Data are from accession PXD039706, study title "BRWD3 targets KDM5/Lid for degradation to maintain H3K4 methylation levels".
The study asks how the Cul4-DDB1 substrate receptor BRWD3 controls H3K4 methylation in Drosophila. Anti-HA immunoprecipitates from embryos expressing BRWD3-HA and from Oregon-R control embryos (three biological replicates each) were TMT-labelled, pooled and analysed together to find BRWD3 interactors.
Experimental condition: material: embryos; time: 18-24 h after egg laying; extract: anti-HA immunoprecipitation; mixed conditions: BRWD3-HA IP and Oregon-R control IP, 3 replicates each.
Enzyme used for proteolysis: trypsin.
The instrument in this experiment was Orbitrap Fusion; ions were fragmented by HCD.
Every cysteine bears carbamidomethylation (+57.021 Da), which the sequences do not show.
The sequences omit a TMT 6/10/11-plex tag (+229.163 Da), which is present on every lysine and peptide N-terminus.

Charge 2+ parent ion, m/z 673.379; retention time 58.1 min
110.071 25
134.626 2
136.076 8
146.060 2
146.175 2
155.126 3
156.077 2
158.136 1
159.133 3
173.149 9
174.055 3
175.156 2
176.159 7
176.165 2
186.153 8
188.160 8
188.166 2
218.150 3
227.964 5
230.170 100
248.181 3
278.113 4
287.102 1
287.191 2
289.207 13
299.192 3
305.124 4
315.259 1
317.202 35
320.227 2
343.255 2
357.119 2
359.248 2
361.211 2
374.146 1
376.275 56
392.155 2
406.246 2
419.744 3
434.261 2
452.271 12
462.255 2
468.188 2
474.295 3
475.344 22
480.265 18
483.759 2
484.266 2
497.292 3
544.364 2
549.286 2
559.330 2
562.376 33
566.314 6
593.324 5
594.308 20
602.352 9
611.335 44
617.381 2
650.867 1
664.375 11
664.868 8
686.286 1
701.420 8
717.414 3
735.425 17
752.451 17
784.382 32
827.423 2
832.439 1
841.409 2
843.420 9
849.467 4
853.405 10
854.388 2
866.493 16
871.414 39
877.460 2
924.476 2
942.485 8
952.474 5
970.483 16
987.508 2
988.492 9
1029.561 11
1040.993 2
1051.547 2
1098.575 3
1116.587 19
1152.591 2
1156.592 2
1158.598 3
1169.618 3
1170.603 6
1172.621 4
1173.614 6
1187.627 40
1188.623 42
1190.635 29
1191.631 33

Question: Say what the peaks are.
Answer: 136.08 = imm Y | 230.17 = whole tag | 278.11 = int. YN | 289.21 = a1 | 305.12 = int. NW(kyn) | 317.20 = b1 | 359.25 = y1-NH3 | 374.15 = int. NW(kyn)S-H2O | 376.28 = y1 | 392.16 = int. NW(kyn)S | 452.27 = a2 | 462.26 = b2-H2O | 468.19 = int. YNW(kyn) | 475.34 = y2 | 480.27 = b2 | 544.36 = y3-H2O | 562.38 = y3 | 566.31 = a3 | 594.31 = b3 | 664.38 = precursor-H2O 2+ | 664.87 = precursor-NH3 2+ | 735.43 = y4-NH3 | 752.45 = y4 | 784.38 = b4 | 843.42 = a5 | 849.47 = y5-NH3 | 853.41 = b5-H2O | 854.39 = b5-NH3 | 866.49 = y5 | 871.41 = b5 | 942.49 = a6 | 952.47 = b6-H2O | 970.48 = b6 | 1029.56 = y6

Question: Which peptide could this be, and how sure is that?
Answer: SYNW(kyn)SVK
How sure: 90%

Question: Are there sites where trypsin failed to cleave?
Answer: Missed sites: 0.

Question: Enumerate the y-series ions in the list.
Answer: y1, y2, y3, y4, y5 and y6.